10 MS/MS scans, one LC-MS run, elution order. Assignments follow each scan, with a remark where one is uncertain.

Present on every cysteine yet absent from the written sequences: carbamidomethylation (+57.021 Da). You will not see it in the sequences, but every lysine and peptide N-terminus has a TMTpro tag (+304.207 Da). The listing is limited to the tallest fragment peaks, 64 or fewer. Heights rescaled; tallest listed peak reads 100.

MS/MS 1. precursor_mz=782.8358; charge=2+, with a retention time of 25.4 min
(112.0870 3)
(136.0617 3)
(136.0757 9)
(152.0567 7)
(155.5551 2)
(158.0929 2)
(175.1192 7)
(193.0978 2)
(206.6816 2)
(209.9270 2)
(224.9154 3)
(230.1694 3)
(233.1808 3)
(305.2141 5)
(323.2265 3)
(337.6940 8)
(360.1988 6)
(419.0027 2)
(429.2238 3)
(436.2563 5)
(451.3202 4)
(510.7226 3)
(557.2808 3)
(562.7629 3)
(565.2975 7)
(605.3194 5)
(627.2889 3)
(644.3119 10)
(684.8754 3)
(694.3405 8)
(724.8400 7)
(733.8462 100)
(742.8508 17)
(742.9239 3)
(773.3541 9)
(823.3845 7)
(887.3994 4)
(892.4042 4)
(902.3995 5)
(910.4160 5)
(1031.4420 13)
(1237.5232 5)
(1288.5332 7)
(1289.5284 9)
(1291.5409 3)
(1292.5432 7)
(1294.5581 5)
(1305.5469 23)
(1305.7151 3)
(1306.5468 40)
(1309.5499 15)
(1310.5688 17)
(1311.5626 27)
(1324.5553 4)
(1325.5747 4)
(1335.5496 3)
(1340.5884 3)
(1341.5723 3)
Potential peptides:
1) MEEESQS[+79.9663]QGR (99%)
Calculated monoisotopic mass: 1563.6561 Da
Precursor error: +0.6 ppm
Protein's organism: Homo sapiens
Identified fragments: 733.8462 -> precursor-H3PO4++ | 1031.4420 -> y9-H3PO4 | 644.3119 -> y6-H3PO4 | 773.3541 -> y7-H3PO4 | 694.3405 -> b3 | 565.2975 -> b2 | 823.3845 -> b4 | 175.1192 -> y1 | 360.1988 -> y3 | 305.2141 -> tag ion | 436.2563 -> b1 | 910.4160 -> b5 | 902.3995 -> y8-H3PO4 | 892.4042 -> b5-H2O | 429.2238 -> y4-H3PO4 | 112.0870 -> R-NH3 immonium | 557.2808 -> y5-H3PO4 | 158.0929 -> y1-NH3

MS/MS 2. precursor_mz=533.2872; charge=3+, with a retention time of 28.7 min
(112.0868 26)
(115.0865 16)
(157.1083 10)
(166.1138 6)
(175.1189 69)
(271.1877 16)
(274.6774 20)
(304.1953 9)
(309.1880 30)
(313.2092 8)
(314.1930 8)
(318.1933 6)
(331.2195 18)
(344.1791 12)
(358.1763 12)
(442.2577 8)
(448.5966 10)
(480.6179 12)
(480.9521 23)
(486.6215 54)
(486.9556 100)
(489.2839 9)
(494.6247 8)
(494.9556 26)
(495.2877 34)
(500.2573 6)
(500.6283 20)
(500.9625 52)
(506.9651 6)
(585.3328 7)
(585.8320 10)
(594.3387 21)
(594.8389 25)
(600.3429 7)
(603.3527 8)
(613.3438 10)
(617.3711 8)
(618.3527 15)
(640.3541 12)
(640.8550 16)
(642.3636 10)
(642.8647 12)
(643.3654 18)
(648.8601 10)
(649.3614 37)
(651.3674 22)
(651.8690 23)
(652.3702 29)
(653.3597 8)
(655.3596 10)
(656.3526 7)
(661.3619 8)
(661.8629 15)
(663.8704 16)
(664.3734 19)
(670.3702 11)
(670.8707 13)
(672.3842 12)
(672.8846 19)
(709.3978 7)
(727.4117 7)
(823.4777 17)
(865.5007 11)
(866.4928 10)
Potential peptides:
1) SRS[+79.9663]PLLNDRR (85%)
Calculated monoisotopic mass: 1596.8422 Da
Precursor error: -1.5 ppm
Protein's organism: Homo sapiens
Identified fragments: 175.1189 -> y1 | 309.1880 -> b3-H3PO4++ | 112.0868 -> R-NH3 immonium | 500.6283 -> precursor-H3PO4+++ | 274.6774 -> b2++ | 331.2195 -> y2 | 358.1763 -> b3++ | 865.5007 -> y7-H2O | 655.3596 -> y5-H2O | 585.8320 -> b8-H3PO4++ 13C | 157.1083 -> y1-H2O | 313.2092 -> y2-H2O | 314.1930 -> y2-NH3 | 442.2577 -> y7++ | 617.3711 -> b3-H3PO4 | 585.3328 -> b8-H3PO4++ | 709.3978 -> PLLNDR internal | 656.3526 -> y5-NH3 | 166.1138 -> y2++

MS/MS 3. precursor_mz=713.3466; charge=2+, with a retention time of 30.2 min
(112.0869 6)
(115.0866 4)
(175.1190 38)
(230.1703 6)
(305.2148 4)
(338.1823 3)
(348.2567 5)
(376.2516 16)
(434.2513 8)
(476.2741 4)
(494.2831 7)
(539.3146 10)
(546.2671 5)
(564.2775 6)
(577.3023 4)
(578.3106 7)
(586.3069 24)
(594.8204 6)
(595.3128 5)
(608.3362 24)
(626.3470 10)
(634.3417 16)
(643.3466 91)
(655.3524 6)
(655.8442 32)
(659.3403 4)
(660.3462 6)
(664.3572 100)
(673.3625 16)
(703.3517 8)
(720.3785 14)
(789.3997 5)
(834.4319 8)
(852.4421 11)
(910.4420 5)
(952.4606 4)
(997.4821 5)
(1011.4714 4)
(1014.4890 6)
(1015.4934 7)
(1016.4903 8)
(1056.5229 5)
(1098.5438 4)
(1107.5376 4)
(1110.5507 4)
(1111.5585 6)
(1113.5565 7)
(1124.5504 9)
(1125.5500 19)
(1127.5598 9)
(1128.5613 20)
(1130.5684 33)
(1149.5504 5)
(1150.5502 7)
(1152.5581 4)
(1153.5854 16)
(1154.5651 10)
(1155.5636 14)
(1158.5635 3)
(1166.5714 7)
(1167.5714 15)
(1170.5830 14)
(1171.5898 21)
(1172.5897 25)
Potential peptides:
1) AYS[+79.9663]PEYRR (99%)
Calculated monoisotopic mass: 1424.6774 Da
Precursor error: +0.9 ppm
Protein's organism: Homo sapiens
Identified fragments: 664.3572 -> precursor-H3PO4++ | 175.1190 -> y1 | 608.3362 -> b3-H3PO4 | 1153.5854 -> b7-H3PO4 | 376.2516 -> b1 | 720.3785 -> y5 | 539.3146 -> b2 | 703.3517 -> y5-NH3 | 834.4319 -> b5-H3PO4 | 494.2831 -> y3 | 112.0869 -> R-NH3 immonium | 546.2671 -> PEYR internal | 348.2567 -> a1 | 789.3997 -> y6-H3PO4 | 577.3023 -> b7-H3PO4++ | 952.4606 -> y7-H3PO4 | 305.2148 -> tag ion | 476.2741 -> y3-H2O

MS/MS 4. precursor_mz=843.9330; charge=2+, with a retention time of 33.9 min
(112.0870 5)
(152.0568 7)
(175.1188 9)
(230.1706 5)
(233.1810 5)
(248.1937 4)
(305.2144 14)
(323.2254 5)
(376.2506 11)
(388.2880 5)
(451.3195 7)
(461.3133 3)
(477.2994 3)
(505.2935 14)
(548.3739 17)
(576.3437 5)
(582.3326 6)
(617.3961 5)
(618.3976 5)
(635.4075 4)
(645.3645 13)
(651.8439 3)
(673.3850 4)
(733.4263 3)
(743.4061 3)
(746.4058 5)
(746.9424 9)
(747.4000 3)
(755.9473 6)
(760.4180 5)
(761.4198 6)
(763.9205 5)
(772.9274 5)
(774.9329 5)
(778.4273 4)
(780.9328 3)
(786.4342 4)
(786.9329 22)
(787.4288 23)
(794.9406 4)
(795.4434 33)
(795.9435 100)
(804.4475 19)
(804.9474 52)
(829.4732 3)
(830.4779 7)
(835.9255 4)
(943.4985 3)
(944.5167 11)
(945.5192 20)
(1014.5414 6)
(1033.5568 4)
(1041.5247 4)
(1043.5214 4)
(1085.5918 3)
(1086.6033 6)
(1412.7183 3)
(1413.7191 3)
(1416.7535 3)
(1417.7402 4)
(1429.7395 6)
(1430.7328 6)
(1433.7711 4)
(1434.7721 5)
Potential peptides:
1) AEPASPDS[+79.9663]PK (65%)
2) AEPAS[+79.9663]PDSPK (20%)
Protein's organism: Homo sapiens
Identified fragments under the best match: 548.3739 -> y2 | 505.2935 -> b2 | 305.2144 -> tag ion | 376.2506 -> b1 | 451.3195 -> y1 | 760.4180 -> b5 | 617.3961 -> y3-H3PO4 | 794.9406 -> precursor-H3PO4++ | 673.3850 -> b4 | 1041.5247 -> b8-H3PO4 | 829.4732 -> y5-H3PO4 | 477.2994 -> a2

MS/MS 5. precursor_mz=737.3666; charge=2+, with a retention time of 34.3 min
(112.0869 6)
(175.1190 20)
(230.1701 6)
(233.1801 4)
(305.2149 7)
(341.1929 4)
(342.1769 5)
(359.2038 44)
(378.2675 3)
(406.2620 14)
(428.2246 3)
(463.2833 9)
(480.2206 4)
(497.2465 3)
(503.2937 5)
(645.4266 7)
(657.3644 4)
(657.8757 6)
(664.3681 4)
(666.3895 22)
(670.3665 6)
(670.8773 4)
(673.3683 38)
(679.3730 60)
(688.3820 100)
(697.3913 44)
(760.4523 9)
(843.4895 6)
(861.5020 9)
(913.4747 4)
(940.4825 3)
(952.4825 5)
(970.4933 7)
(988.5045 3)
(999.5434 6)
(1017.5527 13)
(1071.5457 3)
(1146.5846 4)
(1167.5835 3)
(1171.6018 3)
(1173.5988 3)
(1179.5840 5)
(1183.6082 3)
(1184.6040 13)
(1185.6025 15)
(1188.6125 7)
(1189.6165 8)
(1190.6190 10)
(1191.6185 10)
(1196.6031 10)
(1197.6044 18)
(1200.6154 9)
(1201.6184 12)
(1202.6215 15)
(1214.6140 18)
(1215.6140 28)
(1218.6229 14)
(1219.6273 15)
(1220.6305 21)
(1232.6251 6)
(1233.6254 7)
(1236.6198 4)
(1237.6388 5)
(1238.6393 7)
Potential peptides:
1) TGPLSTSS[+79.9663]PSR (98%)
Calculated monoisotopic mass: 1472.7197 Da
Precursor error: -0.7 ppm
Protein's organism: Homo sapiens
Identified fragments: 688.3820 -> precursor-H3PO4++ | 359.2038 -> y3 | 175.1190 -> y1 | 406.2620 -> b1 | 1017.5527 -> b8-H3PO4 | 760.4523 -> b5 | 861.5020 -> b6 | 463.2833 -> b2 | 970.4933 -> y10-H3PO4 | 305.2149 -> tag ion | 843.4895 -> b6-H2O | 112.0869 -> R-NH3 immonium | 342.1769 -> y3-NH3 | 341.1929 -> y3-H2O | 913.4747 -> y9-H3PO4 | 378.2675 -> a1 | 428.2246 -> y4-H3PO4

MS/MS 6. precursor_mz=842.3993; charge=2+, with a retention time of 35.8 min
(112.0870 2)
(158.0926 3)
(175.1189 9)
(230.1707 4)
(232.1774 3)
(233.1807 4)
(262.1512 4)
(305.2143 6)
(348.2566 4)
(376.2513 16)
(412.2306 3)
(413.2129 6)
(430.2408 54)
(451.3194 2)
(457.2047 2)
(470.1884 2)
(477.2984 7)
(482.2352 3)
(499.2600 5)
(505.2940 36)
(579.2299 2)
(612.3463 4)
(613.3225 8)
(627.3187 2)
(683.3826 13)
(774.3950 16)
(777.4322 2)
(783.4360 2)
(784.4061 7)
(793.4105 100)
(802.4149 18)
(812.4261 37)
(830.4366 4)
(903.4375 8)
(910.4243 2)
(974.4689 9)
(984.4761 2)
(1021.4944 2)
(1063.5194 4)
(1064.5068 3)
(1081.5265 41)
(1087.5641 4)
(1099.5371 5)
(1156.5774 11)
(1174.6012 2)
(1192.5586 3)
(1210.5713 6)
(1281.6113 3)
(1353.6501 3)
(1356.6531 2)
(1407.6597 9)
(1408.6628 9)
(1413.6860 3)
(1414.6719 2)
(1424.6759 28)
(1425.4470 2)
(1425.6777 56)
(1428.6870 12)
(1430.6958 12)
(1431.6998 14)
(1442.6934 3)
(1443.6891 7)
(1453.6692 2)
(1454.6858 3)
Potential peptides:
1) AEPGDEALS[+79.9663]PASR (99%)
Calculated monoisotopic mass: 1682.7837 Da
Precursor error: +0.2 ppm
Protein's organism: Homo sapiens
Identified fragments: 793.4105 -> precursor-H3PO4++ | 430.2408 -> y4 | 1081.5265 -> y11-H3PO4 | 812.4261 -> y8-H3PO4 | 505.2940 -> b2 | 774.3950 -> b5 | 376.2513 -> b1 | 683.3826 -> y7-H3PO4 | 1156.5774 -> b9-H3PO4 | 974.4689 -> b7 | 175.1189 -> y1 | 903.4375 -> b6 | 477.2984 -> a2 | 305.2143 -> tag ion | 1210.5713 -> y12-H3PO4 | 413.2129 -> y4-NH3 | 499.2600 -> y5-H3PO4 | 612.3463 -> y6-H3PO4 | 262.1512 -> y2 | 348.2566 -> a1 | 1087.5641 -> b8 | 412.2306 -> y4-H2O | 158.0926 -> y1-NH3 | 470.1884 -> PGDEA internal | 579.2299 -> y5-H2O | 112.0870 -> R-NH3 immonium | 984.4761 -> y10-H3PO4

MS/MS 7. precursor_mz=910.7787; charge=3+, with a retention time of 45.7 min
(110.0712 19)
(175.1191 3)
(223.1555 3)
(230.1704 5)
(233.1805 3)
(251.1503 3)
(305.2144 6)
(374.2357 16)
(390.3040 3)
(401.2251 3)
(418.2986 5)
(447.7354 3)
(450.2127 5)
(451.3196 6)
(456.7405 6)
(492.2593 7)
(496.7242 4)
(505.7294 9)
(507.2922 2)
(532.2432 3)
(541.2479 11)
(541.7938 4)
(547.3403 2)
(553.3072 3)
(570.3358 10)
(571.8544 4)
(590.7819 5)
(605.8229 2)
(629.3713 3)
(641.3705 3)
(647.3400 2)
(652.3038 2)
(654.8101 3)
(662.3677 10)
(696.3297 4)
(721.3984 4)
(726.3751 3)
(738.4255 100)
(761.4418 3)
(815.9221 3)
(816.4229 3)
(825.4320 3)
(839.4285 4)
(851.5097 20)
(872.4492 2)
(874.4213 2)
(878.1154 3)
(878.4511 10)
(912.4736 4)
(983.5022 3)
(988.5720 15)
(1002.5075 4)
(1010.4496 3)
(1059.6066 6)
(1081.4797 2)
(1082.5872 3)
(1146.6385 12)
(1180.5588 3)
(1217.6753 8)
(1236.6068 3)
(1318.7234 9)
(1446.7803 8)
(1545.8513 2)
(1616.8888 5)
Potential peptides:
1) IEDVGS[+79.9663]DEEDDSGKDK (90%)
Calculated monoisotopic mass: 2729.3102 Da
Precursor error: +1.5 ppm
Identified fragments: 662.3677 -> b3 | 451.3196 -> y1 | 305.2144 -> tag ion | 418.2986 -> b1 | 571.8544 -> y5++ | 1002.5075 -> b7-H3PO4 | 878.1154 -> precursor-H3PO4+++ | 816.4229 -> y9++ 13C | 761.4418 -> b4 | 629.3713 -> y6++ | 815.9221 -> y9++ | 390.3040 -> a1 | 547.3403 -> b2

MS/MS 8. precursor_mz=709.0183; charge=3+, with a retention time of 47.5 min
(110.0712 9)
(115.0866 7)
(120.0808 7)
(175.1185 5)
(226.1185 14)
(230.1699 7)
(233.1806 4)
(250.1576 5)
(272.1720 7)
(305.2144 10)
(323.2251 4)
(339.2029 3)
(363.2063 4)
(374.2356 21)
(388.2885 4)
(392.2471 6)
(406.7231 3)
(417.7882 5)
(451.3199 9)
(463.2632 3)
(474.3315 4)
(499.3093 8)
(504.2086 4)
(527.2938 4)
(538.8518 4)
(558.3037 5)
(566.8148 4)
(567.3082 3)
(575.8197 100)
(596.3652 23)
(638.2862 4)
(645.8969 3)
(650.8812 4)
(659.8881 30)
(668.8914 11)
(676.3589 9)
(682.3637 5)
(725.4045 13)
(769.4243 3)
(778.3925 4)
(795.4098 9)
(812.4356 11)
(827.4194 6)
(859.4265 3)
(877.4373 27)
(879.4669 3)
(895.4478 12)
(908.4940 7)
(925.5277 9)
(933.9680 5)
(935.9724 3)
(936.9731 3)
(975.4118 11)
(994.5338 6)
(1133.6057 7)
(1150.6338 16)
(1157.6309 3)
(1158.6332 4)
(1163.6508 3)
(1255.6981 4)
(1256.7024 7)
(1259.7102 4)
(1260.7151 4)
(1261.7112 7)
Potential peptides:
1) S[+79.9663]PSFGDPQLSPEARPR (95%)
2) SPS[+79.9663]FGDPQLSPEARPR (5%)
Calculated monoisotopic mass: 2124.0326 Da
Precursor error: +0.2 ppm
Protein's organism: Homo sapiens
Identified fragments under the best match: 575.8197 -> y10++ | 877.4373 -> b6-H3PO4 | 1150.6338 -> y10 | 226.1185 -> PQ internal | 725.4045 -> y6 | 812.4356 -> y7 | 975.4118 -> b6 | 305.2144 -> tag ion | 925.5277 -> y8 | 795.4098 -> y7-NH3 | 676.3589 -> precursor-H3PO4+++ | 499.3093 -> y4 | 272.1720 -> y2 | 1133.6057 -> y10-NH3 | 908.4940 -> y8-NH3 | 120.0808 -> F immonium | 827.4194 -> y15++ | 250.1576 -> y4++ | 175.1185 -> y1 | 363.2063 -> y6++ | 566.8148 -> y10-H2O++ | 638.2862 -> b3-H2O | 504.2086 -> PSFGD internal | 527.2938 -> y9++ | 339.2029 -> PQL internal | 567.3082 -> y10-NH3++ | 463.2632 -> y8++ | 406.7231 -> y7++

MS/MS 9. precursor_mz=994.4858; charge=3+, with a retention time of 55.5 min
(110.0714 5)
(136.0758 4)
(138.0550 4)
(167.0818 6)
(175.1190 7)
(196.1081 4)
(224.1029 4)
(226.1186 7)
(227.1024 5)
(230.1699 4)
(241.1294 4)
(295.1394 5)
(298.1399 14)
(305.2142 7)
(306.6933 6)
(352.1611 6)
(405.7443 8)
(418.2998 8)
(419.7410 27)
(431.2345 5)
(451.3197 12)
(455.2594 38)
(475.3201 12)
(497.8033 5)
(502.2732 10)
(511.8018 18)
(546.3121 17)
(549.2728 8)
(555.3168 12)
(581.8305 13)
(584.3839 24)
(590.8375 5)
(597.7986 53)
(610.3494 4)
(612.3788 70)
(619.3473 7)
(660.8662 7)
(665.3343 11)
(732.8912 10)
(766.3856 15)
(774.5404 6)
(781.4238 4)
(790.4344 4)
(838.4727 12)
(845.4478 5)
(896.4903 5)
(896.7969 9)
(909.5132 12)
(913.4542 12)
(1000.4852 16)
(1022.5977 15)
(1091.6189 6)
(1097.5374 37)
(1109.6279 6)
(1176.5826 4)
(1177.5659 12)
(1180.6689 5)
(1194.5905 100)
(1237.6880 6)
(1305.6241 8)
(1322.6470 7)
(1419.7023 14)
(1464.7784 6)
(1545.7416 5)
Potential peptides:
1) LGHPEALSAGTGS[+79.9663]PQPPSFTYAQQR (75%)
2) LGHPEALSAGT[+79.9663]GSPQPPSFTYAQQR (25%)
Protein's organism: Homo sapiens
Identified fragments under the best match: 1194.5905 -> y10 | 612.3788 -> b3 | 597.7986 -> y10++ | 455.2594 -> b6++ | 1097.5374 -> y9 | 419.7410 -> b5++ | 584.3839 -> a3 | 511.8018 -> b7++ | 546.3121 -> b8-H2O++ | 1000.4852 -> y8 | 766.3856 -> y6 | 1022.5977 -> b7 | 1419.7023 -> y12 | 298.1399 -> PEA internal | 581.8305 -> b9-H2O++ | 913.4542 -> y7 | 1177.5659 -> y10-NH3 | 555.3168 -> b8++ | 475.3201 -> b2 | 909.5132 -> b6 | 838.4727 -> b5 | 665.3343 -> y5 | 502.2732 -> y4 | 732.8912 -> b13-H3PO4++ | 418.2998 -> b1 | 1305.6241 -> y11-NH3 | 549.2728 -> y9++ | 619.3473 -> b10++ | 175.1190 -> y1 | 226.1186 -> PQ internal | 660.8662 -> b11-H2O++ | 305.2142 -> tag ion | 1322.6470 -> y11 | 1464.7784 -> b13-H3PO4 | 306.6933 -> b3++ | 1237.6880 -> b10 | 1109.6279 -> b8 | 1091.6189 -> b8-H2O | 227.1024 -> PE internal | 1545.7416 -> y14-H3PO4 | 590.8375 -> b9++ | 845.4478 -> b15-H3PO4++ | 431.2345 -> y3 | 110.0714 -> H immonium | 1180.6689 -> b9 | 136.0758 -> Y immonium | 781.4238 -> b14-H3PO4++ | 1176.5826 -> y10-H2O

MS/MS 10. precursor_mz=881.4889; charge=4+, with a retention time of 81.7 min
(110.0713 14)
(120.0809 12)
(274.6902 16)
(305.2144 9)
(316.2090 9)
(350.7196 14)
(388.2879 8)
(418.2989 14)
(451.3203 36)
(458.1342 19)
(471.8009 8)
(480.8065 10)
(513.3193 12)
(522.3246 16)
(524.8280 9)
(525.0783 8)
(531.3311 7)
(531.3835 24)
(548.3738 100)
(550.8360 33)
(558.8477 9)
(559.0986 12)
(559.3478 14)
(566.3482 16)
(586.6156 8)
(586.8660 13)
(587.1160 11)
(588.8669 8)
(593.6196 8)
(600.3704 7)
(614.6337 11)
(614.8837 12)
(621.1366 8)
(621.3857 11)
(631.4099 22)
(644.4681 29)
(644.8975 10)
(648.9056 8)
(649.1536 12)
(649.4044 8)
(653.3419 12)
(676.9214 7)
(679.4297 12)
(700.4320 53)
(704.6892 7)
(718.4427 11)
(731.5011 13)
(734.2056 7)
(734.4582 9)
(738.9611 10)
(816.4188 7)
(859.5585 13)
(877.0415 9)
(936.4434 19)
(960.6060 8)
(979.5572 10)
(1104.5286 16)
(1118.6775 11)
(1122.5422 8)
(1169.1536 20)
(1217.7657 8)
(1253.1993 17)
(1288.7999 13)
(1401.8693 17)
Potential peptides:
1) ILLSQTTGVAIPLHASSLDDVSLAST[+79.9663]PK (98%)
Calculated monoisotopic mass: 3521.9243 Da
Precursor error: +0.6 ppm
Protein's organism: Homo sapiens
Identified fragments: 548.3738 -> y2 | 451.3203 -> y1 | 644.4681 -> b3 | 531.3835 -> b2 | 631.4099 -> y3-H3PO4 | 1169.1536 -> b20++ | 1253.1993 -> b22-H2O++ | 1401.8693 -> b11 | 274.6902 -> y2++ | 110.0713 -> H immonium | 418.2989 -> b1 | 859.5585 -> b5 | 731.5011 -> b4 | 718.4427 -> y4-H3PO4 | 1118.6775 -> b8 | 305.2144 -> tag ion | 316.2090 -> y3-H3PO4++ | 960.6060 -> b6 | 816.4188 -> y4

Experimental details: Taxonomy: Homo sapiens. The sample: strain: HEC-50B; material: cells; time: 12 days culture; extract: phosphopeptides (Fe-NTA enrichment); mixed conditions: wild type and MAPK14 knockout, 2D monolayer and 3D spheroid; fraction: 2. The digest was prepared with trypsin. Measured on Orbitrap Exploris 480 (HCD).